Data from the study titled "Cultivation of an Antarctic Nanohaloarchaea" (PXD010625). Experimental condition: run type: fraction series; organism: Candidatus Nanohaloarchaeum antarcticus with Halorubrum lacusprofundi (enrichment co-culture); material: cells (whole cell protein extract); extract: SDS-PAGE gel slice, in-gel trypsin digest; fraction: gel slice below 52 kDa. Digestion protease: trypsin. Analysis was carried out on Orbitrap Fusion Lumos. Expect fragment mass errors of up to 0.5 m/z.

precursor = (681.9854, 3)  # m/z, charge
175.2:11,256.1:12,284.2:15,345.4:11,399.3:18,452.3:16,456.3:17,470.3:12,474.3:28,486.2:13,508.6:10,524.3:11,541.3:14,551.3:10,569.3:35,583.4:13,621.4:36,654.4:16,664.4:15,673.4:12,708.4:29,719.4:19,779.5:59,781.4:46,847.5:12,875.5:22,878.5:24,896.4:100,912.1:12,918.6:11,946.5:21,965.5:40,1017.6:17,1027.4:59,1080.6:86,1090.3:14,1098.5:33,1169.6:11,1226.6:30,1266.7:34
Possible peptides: {"YGIAWGAVGAAMDC[+57.0215]FEVAR": 0.99}
Share of listed intensity explained: 50%
Observed mass: 2042.934 Da
What each peak is:
- y(1)+, 175.2
- y(3)+, 345.4
- y(4)-H2O+, 456.3
- y(4)+, 474.3
- y(5)+, 621.4
- y(12)-H2O++, 654.4
- b(7)+, 719.4
- y(6)+, 781.4
- b(9)+, 875.5
- y(7)-H2O+, 878.5
- y(7)+, 896.4
- b(10)+, 946.5
- b(11)+, 1017.6
- y(8)+, 1027.4
- y(9)+, 1098.5
- y(10)+, 1169.6
- y(11)+, 1226.6